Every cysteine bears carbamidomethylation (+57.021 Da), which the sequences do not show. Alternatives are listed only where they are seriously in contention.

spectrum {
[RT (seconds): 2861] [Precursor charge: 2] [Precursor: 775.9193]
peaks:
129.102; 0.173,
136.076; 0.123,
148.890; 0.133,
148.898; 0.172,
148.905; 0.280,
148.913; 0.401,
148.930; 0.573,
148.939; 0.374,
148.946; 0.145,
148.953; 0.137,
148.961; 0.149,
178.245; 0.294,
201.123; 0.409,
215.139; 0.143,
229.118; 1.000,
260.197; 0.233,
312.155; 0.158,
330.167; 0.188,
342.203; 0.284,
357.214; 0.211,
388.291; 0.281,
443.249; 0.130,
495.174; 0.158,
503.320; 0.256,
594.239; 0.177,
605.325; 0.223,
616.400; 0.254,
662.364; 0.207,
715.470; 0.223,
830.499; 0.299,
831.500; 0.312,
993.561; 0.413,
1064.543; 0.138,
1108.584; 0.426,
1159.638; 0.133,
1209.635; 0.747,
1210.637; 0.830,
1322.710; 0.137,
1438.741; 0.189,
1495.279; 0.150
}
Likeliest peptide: IDITDYDVLDKLK, 99%
Elemental formula: C70H115N15O24
Error: +0.1 ppm
Bonds covered: 10 of 12
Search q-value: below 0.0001
From protein: 5'-nucleotidase SurE (surE, A0A1P8JMH6)
Protein positions: 240-252
Organism: Prevotella intermedia
Residues whose order the peaks leave open: I1-D2, L12-K13
Fragment assignments: 229.118: b2 | 1210.637: y10 iso1 | 1209.635: y10 | 1108.584: y9 | 993.561: y8 | 201.123: a2 | 831.500: y7 iso1 | 830.499: y7 | 342.203: b3 | 388.291: y3 | 503.320: y4 | 616.400: y5 | 260.197: y2 | 605.325: y10++ | 715.470: y6 | 357.214: internal-LDK | 330.167: internal-DIT | 129.102: y1-H2O | 312.155: internal-DIT-H2O | 495.174: internal-TDYD | 215.139: internal-IT | 1322.710: y11 | 443.249: b4 | 136.076: Y immonium

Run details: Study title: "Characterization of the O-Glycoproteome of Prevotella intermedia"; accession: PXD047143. Biological source: Prevotella intermedia ATCC 25611 = DSM 20706. The peptides result from digestion with trypsin. MS/MS acquired on Orbitrap Fusion Lumos.